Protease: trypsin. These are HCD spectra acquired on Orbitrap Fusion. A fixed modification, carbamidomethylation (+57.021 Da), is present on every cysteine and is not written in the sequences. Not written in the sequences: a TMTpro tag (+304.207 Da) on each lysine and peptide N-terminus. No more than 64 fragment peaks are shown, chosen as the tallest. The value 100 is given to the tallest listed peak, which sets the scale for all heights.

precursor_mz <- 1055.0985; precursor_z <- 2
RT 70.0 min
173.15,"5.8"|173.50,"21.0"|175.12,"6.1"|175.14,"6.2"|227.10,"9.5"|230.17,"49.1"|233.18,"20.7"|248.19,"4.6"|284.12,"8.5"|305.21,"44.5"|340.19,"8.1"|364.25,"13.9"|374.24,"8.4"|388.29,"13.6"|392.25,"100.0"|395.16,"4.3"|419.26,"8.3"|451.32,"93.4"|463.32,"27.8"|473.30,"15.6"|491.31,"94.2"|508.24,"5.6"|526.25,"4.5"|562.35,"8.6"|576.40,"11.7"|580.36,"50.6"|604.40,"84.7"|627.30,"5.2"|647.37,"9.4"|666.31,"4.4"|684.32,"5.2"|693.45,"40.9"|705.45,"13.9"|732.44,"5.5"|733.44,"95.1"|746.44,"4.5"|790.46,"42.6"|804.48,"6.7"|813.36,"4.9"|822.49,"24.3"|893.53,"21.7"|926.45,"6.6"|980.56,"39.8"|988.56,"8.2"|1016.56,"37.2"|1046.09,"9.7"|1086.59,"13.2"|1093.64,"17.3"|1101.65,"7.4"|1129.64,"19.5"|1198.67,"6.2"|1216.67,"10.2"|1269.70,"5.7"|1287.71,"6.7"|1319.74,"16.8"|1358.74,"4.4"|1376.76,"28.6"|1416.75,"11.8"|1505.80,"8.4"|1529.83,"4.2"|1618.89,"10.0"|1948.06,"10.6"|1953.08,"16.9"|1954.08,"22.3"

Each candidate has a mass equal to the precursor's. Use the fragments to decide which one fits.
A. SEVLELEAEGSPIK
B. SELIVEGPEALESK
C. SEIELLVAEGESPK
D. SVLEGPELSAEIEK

D; SVLEGPELSAEIEK.

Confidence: 99%
Ion assignments: 227.10 int. PE | 284.12 int. EGP | 305.21 tag ion | 340.19 int. PEL | 364.25 a1 | 392.25 b1 | 451.32 y1 | 463.32 a2 | 473.30 b2-H2O | 491.31 b2 | 562.35 y2-H2O | 576.40 a3 | 580.36 y2 | 604.40 b3 | 627.30 int. PELSAE | 693.45 y3 | 705.45 a4 | 733.44 b4 | 790.46 b5 | 804.48 y4-H2O | 822.49 y4 | 893.53 y5 | 980.56 y6 | 988.56 a7 | 1016.56 b7 | 1046.09 parent-H2O++ | 1093.64 y7 | 1101.65 a8 | 1129.64 b8 | 1198.67 b9-H2O | 1216.67 b9 | 1269.70 b10-H2O | 1287.71 b10 | 1319.74 y9 | 1358.74 y10-H2O | 1376.76 y10 | 1416.75 b11 | 1505.80 y11 | 1529.83 b12 | 1618.89 y12